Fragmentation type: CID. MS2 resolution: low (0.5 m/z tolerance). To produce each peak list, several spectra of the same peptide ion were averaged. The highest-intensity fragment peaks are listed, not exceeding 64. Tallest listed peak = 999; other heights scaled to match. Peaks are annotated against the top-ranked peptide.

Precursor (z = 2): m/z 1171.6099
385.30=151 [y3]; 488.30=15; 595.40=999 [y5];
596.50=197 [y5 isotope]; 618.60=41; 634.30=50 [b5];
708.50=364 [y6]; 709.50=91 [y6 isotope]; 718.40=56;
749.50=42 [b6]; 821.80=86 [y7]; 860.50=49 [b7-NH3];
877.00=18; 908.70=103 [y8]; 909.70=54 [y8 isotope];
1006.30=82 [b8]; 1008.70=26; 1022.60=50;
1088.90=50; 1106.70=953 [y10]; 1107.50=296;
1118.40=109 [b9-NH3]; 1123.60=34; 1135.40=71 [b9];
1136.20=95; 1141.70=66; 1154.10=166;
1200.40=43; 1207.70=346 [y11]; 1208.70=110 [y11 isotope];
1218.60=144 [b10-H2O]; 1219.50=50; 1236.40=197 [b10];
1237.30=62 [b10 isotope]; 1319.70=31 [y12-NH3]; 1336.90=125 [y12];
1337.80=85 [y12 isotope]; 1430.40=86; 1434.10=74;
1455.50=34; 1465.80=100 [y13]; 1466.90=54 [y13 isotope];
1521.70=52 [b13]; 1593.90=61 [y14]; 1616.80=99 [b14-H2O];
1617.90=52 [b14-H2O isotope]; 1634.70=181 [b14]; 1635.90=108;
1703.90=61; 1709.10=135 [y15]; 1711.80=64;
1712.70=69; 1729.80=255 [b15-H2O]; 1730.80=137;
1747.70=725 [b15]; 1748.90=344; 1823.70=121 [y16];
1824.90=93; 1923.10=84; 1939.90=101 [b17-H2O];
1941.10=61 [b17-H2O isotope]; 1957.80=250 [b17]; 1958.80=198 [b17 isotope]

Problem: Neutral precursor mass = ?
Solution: The m/z less the proton mass (1.00728), all multiplied by 2, is 2341.205 Da.

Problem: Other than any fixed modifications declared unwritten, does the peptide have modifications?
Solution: No, none to report.

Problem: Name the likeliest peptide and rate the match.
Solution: YELIDDQEETPTSLIPIPLR, probability 99%

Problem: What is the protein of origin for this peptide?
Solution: Diphthine--ammonia ligase (mug71, Q9USQ7), residues 277 to 296.

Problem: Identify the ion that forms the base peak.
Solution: The peak at m/z 595.40 is assigned to y5, which represents the last 5 residues (PIPLR), charge 1+.